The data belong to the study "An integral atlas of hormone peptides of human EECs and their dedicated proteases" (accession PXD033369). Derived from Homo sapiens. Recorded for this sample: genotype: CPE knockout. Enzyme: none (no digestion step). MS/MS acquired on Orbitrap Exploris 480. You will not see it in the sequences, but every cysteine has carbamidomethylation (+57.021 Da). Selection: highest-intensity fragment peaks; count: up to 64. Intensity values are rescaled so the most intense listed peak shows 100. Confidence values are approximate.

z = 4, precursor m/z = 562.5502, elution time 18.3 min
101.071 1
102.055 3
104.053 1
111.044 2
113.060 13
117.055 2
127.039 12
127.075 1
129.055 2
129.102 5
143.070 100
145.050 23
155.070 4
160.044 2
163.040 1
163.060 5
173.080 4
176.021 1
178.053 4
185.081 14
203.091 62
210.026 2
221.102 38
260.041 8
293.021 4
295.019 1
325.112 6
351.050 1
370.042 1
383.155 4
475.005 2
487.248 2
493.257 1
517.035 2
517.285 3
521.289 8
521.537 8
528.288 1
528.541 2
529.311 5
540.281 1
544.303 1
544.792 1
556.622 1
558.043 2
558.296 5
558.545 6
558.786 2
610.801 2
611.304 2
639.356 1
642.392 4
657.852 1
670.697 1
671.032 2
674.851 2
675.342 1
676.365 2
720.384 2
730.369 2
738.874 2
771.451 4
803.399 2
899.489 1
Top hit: RVVSSIEQKTEGAEKKQQMA
How sure: good, 90%
Modifications: none; Molecular formula: C93H163N29O33S; Theoretical neutral mass: 2246.1689 Da; Error: +1.3 ppm; Explained intensity: 12%; Bond coverage: 7 of 19; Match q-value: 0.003; Protein match: 14-3-3 protein zeta/delta (YWHAZ, P63104); Protein positions: 60-79; Protein's organism: Homo sapiens; Observed mass: 2246.172 Da; Residues the ladder does not order: R1-S5, T10-G12, A13-Q18, M19-A20
What each peak is:
610.801: y11^2+
674.851: y12^2+ +K
738.874: y13^2+ +Q
803.399: y14^2+ +E
529.311: b5
642.392: b6 +I
771.451: b7 +E
899.489: b8 +Q
657.852: b12^2+
676.365: b18^3+
487.248: y9-17^2+
730.369: y13-17^2+
558.043: precursor-18^4+
558.296: precursor-17^4+
101.071: imm(Q)
102.055: imm(E)
104.053: imm(M)
558.545: precursor-17^4+ isotope
611.304: y11^2+ isotope